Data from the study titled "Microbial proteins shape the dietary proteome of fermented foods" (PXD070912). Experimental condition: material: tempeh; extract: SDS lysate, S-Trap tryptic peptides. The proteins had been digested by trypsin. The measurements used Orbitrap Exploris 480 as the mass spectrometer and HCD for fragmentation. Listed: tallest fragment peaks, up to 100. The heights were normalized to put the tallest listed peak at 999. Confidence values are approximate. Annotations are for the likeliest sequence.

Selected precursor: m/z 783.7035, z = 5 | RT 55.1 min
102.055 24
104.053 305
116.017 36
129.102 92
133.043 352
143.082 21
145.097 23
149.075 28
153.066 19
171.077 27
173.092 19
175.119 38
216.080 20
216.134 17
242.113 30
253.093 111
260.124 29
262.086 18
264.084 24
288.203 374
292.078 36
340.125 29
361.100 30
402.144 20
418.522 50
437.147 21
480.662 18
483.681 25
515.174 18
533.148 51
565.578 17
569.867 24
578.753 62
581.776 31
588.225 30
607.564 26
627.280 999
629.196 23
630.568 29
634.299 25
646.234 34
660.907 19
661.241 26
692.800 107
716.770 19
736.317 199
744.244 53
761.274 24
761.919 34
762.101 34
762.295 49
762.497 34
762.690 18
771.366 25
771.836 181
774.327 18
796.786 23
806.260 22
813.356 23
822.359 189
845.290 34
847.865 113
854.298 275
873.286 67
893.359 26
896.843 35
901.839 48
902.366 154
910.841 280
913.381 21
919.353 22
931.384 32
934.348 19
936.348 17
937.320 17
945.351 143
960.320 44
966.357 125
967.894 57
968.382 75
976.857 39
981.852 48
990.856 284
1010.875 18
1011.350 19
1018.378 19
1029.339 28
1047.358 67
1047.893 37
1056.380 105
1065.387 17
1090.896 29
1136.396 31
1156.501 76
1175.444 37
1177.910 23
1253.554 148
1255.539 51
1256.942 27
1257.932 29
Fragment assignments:
ion	m/z
y(1) +R	175.119
y(2) +I	288.203
y(5) +C[Carbamidomethyl]AD	634.299
y(7) +C[Carbamidomethyl]H	931.384
y(9) +PQ	1156.501
y(9)++	578.753
y(10) +P	1253.554
y(10)++	627.280
y(10)+++	418.522
y(11)++ +M	692.800
y(12)++ +S	736.317
y(13)++ +A	771.836
y(14)++ +T	822.359
y(15)++ +C[Carbamidomethyl]	902.366
y(16)++ +M	967.894
b(2) +DH	253.093
b(3) +S	340.125
b(7)	744.244
b(8) +E	873.286
b(8)++	437.147
b(9) +S	960.320
b(9)++	480.662
b(10) +S	1047.358
b(11) +K	1175.444
b(11)++	588.225
b(13)++ +PC[Carbamidomethyl]	716.770
b(14)++ +C[Carbamidomethyl]	796.786
b(15)++ +D	854.298
b(15)+++	569.867
b(16)++ +L	910.841
b(16)+++	607.564
b(17)++ +C[Carbamidomethyl]	990.856
b(17)+++	660.907
b(18)++ +M	1056.380
b(19)++ +C[Carbamidomethyl]	1136.396
y(7)-H2O	913.381
y(14)-H2O++	813.356
b(10)-H2O	1029.339
b(10)-H2O++	515.174
b(15)-H2O++	845.290
b(16)-H2O++	901.839
b(17)-H2O++	981.852
b(20)-H2O++	1177.910
b(22)-H2O++	1256.942
TA-CO internal	145.097
TA internal	173.092
SK internal	216.134
TAS-H2O internal	242.113
TAS internal	260.124
C[Carbamidomethyl]T internal	262.086
C[Carbamidomethyl]M-CO internal	264.084
C[Carbamidomethyl]M internal	292.078
PC[Carbamidomethyl]C[Carbamidomethyl]D internal	533.148
PC[Carbamidomethyl]C[Carbamidomethyl]DL internal	646.234
PC[Carbamidomethyl]C[Carbamidomethyl]DLC[Carbamidomethyl] internal	806.260
immonium E	102.055
immonium M	104.053
immonium C(cam)	133.043
b(17)+++ iso1	661.241
Hits:
  DHSSSDDESSKPC[Carbamidomethyl]C[Carbamidomethyl]DLC[Carbamidomethyl]MC[Carbamidomethyl]TASMPPQC[Carbamidomethyl]HC[Carbamidomethyl]ADIR	99%
Modified residues: carbamidomethylation on C13, carbamidomethylation on C14, carbamidomethylation on C17, carbamidomethylation on C19, carbamidomethylation on C27 and carbamidomethylation on C29 | Theoretical neutral mass: 3913.4657 Da | Error: +3.9 ppm | Share of listed intensity explained: 79% | Bond coverage: 23 of 32